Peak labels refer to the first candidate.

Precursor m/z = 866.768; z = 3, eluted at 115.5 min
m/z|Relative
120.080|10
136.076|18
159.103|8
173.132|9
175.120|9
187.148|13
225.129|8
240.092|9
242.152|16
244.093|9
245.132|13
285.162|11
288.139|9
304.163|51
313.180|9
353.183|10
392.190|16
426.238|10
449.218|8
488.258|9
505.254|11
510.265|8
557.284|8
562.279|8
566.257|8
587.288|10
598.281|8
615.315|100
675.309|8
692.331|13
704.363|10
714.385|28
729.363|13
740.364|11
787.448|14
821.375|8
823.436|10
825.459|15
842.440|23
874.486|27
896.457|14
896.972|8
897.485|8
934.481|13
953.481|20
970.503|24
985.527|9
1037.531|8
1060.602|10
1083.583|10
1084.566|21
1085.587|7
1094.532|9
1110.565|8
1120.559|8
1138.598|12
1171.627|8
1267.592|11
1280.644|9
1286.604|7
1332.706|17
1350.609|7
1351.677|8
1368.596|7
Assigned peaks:
175.120 → y1 +R
304.163 → y2 +E
615.315 → y5 +PVD
714.385 → y6 +V
842.440 → y7 +Q
970.503 → y8 +Q
1083.583 → y9 +L
953.481 → y16++
821.375 → b7
934.481 → b8 +L
1267.592 → b11 +EGF
598.281 → y5-NH3
675.309 → b6-H2O
120.080 → Imm-F
Assignment: ETPFFAQLEGFTFLQQVPVDER (very strong)
Modifications: none | Formula: C121H176N28O36 | Matched intensity: 38% | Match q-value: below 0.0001 | Observed mass: 2597.282 Da

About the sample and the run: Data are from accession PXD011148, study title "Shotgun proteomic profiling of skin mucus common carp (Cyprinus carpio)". This one is from Cyprinus carpio. Recorded for this sample: material: skin mucus; treatment: non-exposed control; group: non-exposed control. Proteolytic enzyme: trypsin. Instrument for these spectra: TripleTOF 5600.